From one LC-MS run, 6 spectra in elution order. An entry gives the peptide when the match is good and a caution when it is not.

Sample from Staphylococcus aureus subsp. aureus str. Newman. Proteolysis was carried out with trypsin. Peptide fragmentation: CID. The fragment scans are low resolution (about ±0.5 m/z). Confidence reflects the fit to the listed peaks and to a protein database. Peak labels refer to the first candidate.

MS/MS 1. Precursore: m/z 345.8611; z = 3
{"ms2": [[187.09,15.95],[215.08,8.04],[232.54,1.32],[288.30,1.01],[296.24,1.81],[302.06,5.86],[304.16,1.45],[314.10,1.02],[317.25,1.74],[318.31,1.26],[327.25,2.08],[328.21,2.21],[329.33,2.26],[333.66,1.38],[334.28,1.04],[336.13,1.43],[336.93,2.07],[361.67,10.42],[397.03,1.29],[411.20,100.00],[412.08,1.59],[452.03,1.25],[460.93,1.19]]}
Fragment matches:
y5++	361.67
y6++	411.20
b2	215.08
a2	187.09
Potential peptides:
- DVVEEIR[+10.0083]R[+10.0083] | 98%
Precursor error: -0.8 ppm
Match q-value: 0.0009
Protein match: Uncharacterized protein (NWMN_1820, A0A0H3KHI4)
Protein positions: 61-68
Measured neutral mass: 1034.561 Da
Stretches of unproven order: D1-V2, E4-R8

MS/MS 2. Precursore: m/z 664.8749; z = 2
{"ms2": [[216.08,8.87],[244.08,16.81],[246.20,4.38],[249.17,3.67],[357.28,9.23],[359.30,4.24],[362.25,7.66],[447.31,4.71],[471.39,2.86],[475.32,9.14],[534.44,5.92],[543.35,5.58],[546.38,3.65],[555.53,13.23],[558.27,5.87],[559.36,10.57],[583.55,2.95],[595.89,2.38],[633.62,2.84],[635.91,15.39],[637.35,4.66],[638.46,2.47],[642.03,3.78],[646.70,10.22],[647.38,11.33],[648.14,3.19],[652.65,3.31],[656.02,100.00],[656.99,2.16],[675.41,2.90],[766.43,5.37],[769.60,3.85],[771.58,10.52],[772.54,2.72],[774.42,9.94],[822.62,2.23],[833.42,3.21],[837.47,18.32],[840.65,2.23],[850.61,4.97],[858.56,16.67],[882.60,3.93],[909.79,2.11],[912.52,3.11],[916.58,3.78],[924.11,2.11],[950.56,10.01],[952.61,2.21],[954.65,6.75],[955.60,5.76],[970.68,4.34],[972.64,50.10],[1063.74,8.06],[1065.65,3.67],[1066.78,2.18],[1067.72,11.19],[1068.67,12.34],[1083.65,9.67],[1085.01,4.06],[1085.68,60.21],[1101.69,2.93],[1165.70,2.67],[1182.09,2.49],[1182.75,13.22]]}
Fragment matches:
y2	246.20
y3	359.30
y5	555.53
y7	771.58
y8	858.56
y9	972.64
y10	1085.68
y10++	543.35
b2	244.08
b3	357.28
b4	471.39
b5	558.27
b7	774.42
b9	970.68
b10	1083.65
b11	1182.75
y9-H2O	954.65
y10-H2O	1067.72
y10-NH3	1068.67
b9-H2O	952.61
b10-H2O	1065.65
b11-NH3	1165.70
a2	216.08
p-H2O++	656.02
y7 isotope	772.54
b10-H2O isotope	1066.78
Potential peptides:
- [+57.0215]-SVINSDTPVIVK | 55%
Measured neutral mass: 1327.735 Da

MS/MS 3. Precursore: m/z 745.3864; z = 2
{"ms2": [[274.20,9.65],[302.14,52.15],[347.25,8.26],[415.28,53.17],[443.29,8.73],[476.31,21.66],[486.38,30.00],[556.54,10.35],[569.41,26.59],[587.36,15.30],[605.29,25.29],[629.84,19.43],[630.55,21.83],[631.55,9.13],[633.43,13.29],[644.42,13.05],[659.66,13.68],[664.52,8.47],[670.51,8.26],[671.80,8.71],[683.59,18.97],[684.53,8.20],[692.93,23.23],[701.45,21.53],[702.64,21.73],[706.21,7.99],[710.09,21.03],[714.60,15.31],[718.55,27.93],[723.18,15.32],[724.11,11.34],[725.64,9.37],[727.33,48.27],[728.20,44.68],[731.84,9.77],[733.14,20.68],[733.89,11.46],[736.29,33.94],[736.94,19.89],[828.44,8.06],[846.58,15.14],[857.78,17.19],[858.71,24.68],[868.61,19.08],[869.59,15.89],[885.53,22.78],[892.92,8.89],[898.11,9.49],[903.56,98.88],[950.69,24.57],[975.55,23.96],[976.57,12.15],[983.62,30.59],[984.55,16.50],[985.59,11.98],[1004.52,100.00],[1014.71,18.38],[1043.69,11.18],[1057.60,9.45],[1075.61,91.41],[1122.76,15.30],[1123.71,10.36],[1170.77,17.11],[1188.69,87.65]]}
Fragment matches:
y3	347.25
y4	476.31
y5	605.29
y6	718.55
y7	846.58
y8	903.56
y9	1004.52
y10	1075.61
y11	1188.69
b2	302.14
b3	415.28
b4	486.38
b5	587.36
b6	644.42
b8	885.53
b9	1014.71
y7-H2O	828.44
y10-H2O	1057.60
b5-H2O	569.41
b8-NH3	868.61
a2	274.20
p-H2O++	736.29
Potential peptides:
- [+26.0157]-FQLATGQLEETAR | 85%
Precursor error: +0.7 ppm
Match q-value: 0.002
Protein match: Large ribosomal subunit protein uL29 (rpmC, P66172)
Protein positions: 30-42
Measured neutral mass: 1488.758 Da
Stretches of unproven order: F1-Q2, T11-R13

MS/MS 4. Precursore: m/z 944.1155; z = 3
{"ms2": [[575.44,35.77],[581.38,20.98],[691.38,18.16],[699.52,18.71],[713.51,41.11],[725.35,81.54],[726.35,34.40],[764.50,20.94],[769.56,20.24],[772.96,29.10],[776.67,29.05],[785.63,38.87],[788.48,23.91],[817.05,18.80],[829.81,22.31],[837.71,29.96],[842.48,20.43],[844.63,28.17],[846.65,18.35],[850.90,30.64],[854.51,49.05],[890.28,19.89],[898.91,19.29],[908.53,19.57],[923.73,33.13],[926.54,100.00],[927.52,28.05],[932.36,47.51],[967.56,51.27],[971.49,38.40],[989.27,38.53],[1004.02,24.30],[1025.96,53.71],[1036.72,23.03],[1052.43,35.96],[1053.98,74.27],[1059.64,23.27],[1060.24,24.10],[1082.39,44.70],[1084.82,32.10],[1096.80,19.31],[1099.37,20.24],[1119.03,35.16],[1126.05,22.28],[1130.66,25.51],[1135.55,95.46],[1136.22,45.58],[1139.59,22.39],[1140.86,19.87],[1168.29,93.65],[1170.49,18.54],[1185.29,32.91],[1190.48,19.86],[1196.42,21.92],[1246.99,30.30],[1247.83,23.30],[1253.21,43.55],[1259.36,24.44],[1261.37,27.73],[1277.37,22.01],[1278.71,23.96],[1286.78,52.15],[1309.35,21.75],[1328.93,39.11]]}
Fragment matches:
y4	581.38
y6	725.35
y7	854.51
y8	967.56
y9	1130.66
y13++	772.96
y14++	846.65
y15++	890.28
y18++	1059.64
y22++	1309.35
b6	713.51
b10	1139.59
b11	1286.78
b14++	785.63
b15++	850.90
b16++	932.36
b17++	989.27
b18++	1053.98
b19++	1082.39
b22++	1246.99
b23++	1328.93
b14-H2O++	776.67
y6 isotope	726.35
Potential peptides:
- [+57.0215]-GVLETRPELSFPADMYLEGSDQYR | 60%
Measured neutral mass: 2829.325 Da

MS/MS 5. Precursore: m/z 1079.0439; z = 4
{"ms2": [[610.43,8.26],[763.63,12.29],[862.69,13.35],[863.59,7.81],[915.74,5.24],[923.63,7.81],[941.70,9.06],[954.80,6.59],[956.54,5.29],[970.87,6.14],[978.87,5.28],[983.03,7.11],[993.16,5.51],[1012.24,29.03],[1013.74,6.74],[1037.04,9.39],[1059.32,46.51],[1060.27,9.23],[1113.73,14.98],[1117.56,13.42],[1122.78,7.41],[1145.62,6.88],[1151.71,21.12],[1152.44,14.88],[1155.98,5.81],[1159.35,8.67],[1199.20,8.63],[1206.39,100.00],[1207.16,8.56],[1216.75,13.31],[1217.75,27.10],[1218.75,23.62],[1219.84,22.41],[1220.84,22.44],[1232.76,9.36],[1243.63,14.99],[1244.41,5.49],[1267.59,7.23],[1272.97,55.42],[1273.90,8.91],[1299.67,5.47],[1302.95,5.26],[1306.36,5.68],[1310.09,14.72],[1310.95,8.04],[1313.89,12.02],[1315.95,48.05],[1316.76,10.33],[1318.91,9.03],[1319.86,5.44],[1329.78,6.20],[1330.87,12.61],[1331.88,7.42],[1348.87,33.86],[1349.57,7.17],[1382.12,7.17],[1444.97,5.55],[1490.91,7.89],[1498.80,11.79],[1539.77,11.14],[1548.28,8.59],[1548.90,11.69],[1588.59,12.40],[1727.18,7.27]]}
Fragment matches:
y6	763.63
y11	1318.91
y13	1490.91
y17++	970.87
y26+++	993.16
y27++	1539.77
y28+++	1059.32
y32+++	1243.63
b35+++	1299.67
y7 or b8	862.69
y29+++ or b30+++	1113.73
y30+++ or b31+++	1151.71
Potential peptides:
- GNVVESIYNYPTHQTFFSSSDK[+8.0142]LSIGDVPFIVEESK[+8.0142]PR[+10.0083] | 55%
Measured neutral mass: 4312.146 Da

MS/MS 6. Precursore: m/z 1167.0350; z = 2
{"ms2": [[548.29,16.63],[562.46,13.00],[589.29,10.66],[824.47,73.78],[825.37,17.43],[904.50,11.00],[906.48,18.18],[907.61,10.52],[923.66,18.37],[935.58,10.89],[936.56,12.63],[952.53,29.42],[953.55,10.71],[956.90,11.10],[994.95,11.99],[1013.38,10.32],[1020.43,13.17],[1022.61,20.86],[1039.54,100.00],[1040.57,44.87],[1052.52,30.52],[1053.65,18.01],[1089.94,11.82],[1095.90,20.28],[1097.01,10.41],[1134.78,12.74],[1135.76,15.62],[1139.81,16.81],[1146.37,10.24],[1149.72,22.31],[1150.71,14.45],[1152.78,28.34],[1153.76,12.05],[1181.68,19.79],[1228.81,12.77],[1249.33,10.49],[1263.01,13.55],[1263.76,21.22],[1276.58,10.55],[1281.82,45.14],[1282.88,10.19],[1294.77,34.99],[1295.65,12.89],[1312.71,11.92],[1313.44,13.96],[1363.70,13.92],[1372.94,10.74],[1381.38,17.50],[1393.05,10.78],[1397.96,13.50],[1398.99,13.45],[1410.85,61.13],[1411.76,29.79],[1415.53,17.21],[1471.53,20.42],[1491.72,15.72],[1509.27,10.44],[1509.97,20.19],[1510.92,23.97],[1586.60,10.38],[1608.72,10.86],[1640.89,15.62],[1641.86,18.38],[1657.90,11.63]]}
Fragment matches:
y5	562.46
y8	952.53
y9	1039.54
y10	1152.78
y11	1281.82
y12	1410.85
y14	1640.89
b8	923.66
b9	1052.52
b10	1181.68
b11	1294.77
y8-NH3	935.58
y9-NH3	1022.61
y10-H2O	1134.78
y10-NH3	1135.76
y11-H2O	1263.76
b8-NH3	906.48
b11-H2O	1276.58
b12-H2O	1363.70
b13-H2O	1491.72
b7 or y7	824.47
y13 or b13	1509.97
b8-NH3 isotope	907.61
y8 isotope	953.55
y9 isotope	1040.57
b9 isotope	1053.65
y10 isotope	1153.76
y11 isotope	1282.88
b11 isotope	1295.65
y12 isotope	1411.76
y14 isotope	1641.86
Potential peptides:
- [+57.0215]-GYSAEQMVEELSQDFTNISK | 30%
Measured neutral mass: 2332.055 Da